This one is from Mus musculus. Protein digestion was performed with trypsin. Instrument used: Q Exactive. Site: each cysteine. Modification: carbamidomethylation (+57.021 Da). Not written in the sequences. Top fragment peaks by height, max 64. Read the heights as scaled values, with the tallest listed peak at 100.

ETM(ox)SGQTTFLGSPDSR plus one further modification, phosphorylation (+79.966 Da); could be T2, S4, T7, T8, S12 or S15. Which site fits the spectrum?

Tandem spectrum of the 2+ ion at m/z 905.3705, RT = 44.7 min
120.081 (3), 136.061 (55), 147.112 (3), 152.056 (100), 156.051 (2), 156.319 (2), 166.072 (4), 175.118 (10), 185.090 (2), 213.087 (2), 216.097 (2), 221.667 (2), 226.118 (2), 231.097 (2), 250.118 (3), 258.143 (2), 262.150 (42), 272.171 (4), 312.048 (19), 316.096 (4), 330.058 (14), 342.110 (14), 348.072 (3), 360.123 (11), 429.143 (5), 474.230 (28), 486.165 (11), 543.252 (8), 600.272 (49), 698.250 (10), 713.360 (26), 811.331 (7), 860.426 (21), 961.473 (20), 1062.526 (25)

Localized to S12: ETM(ox)SGQTTFLGS(ph)PDSR. What is seen for y2 at 262.150 and y4 at 474.230 fits S12 and does not fit S15. Agreement with y6 at 698.250 and y7 at 811.331 is found for S12 but not for T8. The observation of y6 at 698.250 and y7 at 811.331 is consistent with S12 and inconsistent with T7.

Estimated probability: 0.99
Marked peaks: 175.118 = y1 +R, 262.150 = y2 +S, 474.230 = y4 +PD, 698.250 = y6 +GS(ph), 811.331 = y7 +L, 231.097 = b2 +ET, 543.252 = y5-H3PO4, 600.272 = y6-H3PO4, 713.360 = y7-H3PO4, 860.426 = y8-H3PO4, 961.473 = y9-H3PO4, 1062.526 = y10-H3PO4, 213.087 = b2-H2O, 360.123 = b3-H2O, 120.081 = F immonium